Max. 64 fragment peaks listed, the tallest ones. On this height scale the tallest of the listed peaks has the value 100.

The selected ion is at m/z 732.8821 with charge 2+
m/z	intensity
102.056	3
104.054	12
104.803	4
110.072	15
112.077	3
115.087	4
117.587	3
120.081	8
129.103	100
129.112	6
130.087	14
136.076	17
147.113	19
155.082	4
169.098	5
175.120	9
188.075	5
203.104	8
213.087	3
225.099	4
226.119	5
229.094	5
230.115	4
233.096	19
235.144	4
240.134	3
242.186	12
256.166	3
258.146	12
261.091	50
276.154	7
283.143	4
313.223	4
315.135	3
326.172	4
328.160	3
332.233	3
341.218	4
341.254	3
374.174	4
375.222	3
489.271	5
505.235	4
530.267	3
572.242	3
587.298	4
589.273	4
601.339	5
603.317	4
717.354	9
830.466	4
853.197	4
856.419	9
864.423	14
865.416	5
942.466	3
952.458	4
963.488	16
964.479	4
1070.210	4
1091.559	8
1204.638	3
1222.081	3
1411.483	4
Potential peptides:
#1 MEIKVFNNNVEK	99%
Modified residues: none | Formula: C64H105N17O20S | Monoisotopic mass: 1463.7442 Da | Explained intensity: 58% | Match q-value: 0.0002 | Protein match: Small ribosomal subunit protein bS21 (rpsU, A0A0K2GJ41) | Residues: 1-12 | Order taken from the database: M1-E2
Marked peaks: 147.113 = y(1)+, 276.154 = y(2)+, 375.222 = y(3)+, 489.271 = y(4)+, 603.317 = y(5)+, 717.354 = y(6)+, 864.423 = y(7)+, 963.488 = y(8)+, 261.091 = b(2)+, 374.174 = b(3)+, 601.339 = b(5)+, 129.103 = y(1)-H2O+, 130.087 = y(1)-NH3+, 258.146 = y(2)-H2O+, 233.096 = a(2)+, 328.160 = int. NNV, 341.254 = int. IKV, 102.056 = immonium E, 104.054 = immonium M, 120.081 = immonium F

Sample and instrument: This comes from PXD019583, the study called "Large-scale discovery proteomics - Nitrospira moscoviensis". Species sampled: Nitrospira moscoviensis. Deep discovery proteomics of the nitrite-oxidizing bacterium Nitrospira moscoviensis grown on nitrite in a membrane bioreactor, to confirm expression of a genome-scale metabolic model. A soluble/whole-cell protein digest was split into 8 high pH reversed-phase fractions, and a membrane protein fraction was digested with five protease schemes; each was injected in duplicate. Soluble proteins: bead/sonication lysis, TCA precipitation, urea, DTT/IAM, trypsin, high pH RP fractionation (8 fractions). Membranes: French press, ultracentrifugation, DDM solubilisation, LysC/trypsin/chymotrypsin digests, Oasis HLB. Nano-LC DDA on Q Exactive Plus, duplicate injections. Proteins were proteolysed with trypsin.